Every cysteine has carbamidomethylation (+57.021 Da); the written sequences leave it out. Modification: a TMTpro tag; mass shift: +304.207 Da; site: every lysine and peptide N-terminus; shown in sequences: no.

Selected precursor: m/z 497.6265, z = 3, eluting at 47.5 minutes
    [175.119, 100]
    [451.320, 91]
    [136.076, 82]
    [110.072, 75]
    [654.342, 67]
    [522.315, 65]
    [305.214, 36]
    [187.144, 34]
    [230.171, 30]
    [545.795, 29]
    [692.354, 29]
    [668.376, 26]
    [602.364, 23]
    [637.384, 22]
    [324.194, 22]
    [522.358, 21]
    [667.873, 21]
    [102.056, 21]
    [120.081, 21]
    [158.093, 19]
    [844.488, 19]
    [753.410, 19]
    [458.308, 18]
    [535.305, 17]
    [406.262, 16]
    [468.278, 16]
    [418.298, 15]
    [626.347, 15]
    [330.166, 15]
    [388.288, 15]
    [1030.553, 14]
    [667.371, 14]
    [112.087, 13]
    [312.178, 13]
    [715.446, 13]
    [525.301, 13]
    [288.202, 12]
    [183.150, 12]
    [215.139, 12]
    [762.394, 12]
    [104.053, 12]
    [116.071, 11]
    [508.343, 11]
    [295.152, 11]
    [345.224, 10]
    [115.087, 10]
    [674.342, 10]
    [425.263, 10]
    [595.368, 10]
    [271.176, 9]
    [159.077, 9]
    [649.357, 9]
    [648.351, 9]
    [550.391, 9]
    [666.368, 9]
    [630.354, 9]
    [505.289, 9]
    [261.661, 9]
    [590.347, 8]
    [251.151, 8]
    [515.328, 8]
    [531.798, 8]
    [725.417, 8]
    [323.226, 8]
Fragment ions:
mz,ion
175.119,y1
288.202,y2
515.328,y4
602.364,y5
715.446,y6
844.488,y7
1030.553,y9
324.194,b3(2+)
545.795,b7(2+)
158.093,y1-17
271.176,y2-17
630.354,b3-17
330.166,int(EIS)
102.056,imm. E
112.087,imm. R-17
305.214,whole tag
Assignment: RADEISNIIR - 0.99
PTMs: only the fixed ones | Molecular formula: C57[13C]7H112N18[15N]2O20 | Calculated monoisotopic mass: 1489.8537 Da | Share of listed intensity explained: 27% | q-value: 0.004 | Source protein: ATP synthase subunit alpha, chloroplastic (atpA, P56757) | Order not shown by the fragments: A2-D3

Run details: The sample derives from Arabidopsis thaliana. The sample: material: seedlings; medium: MS solid medium. enzyme=trypsin. The mass spectrometer used was Q Exactive HF, with HCD as the fragmentation method.